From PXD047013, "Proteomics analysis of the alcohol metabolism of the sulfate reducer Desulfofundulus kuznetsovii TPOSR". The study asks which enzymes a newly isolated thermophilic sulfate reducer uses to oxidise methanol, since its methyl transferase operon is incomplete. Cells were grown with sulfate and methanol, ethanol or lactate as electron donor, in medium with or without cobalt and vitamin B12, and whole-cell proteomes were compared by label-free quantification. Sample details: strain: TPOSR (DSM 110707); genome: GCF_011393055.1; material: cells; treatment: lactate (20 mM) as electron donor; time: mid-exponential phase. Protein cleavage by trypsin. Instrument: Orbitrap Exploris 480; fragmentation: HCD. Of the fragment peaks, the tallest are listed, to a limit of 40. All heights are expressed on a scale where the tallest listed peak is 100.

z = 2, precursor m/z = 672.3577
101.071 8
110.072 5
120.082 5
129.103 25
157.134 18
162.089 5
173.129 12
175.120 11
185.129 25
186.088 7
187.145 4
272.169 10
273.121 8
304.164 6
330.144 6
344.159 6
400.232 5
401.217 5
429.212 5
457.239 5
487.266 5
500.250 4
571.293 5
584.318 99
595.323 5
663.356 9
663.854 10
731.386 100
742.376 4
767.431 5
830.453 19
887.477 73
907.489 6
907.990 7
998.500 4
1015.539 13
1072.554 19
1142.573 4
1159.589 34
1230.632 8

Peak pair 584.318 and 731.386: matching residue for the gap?
A gap of 147.068 fits phenylalanine (F), residue mass 147.068.

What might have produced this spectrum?
IASGQGVFPSGAPR - 99%

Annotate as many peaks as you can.
175.12 = y1+, 272.17 = y2+, 400.23 = y4+, 487.27 = y5+, 584.32 = y6+, 731.39 = y7+, 830.45 = y8+, 887.48 = y9+, 1015.54 = y10+, 1159.59 = y12+, 1230.63 = y13+, 185.13 = b2+, 457.24 = b5+, 1072.55 = b12+, 998.50 = y10-NH3+, 1142.57 = y12-NH3+, 571.29 = y12-H2O++, 595.32 = b7-H2O+, 157.13 = a2+, 663.36 = p-H2O++, 663.85 = p-NH3++, 186.09 = int. GQ, 273.12 = int. SGQ, 330.14 = int. SGQG, 344.16 = int. ASGQ, 401.22 = int. GVFP, 101.07 = imm. Q, 120.08 = imm. F

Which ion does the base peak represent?
That peak, m/z 731.386, is y7+: the last 7 residues (FPSGAPR), charge 1+.